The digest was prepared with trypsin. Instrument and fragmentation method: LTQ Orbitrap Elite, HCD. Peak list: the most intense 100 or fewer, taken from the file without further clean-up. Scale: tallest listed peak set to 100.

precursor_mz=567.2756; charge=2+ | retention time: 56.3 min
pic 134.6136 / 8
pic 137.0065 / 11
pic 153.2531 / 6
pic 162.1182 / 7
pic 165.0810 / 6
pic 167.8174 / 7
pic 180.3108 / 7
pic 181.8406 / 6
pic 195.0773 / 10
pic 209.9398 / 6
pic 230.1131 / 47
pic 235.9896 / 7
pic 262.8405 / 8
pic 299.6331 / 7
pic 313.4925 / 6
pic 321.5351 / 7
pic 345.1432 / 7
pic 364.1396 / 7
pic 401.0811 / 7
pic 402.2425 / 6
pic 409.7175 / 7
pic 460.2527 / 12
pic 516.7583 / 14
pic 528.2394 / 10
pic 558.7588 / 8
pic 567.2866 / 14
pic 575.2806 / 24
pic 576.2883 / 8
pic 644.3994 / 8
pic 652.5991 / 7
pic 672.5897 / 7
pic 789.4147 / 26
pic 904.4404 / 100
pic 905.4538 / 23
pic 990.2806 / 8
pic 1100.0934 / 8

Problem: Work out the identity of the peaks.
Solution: y4 460.2527 | y5 +D 575.2806 | y7 +TL 789.4147 | y8 +D 904.4404 | y9++ +Q 516.7583 | b2 +TQ 230.1131 | b3 +D 345.1432 | parent-NH3++ 558.7588 | y5 isotope 576.2883

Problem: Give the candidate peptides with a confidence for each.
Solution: TQDTLDEGVR
Posterior probability: 99%

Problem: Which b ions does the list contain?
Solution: b2 and b3.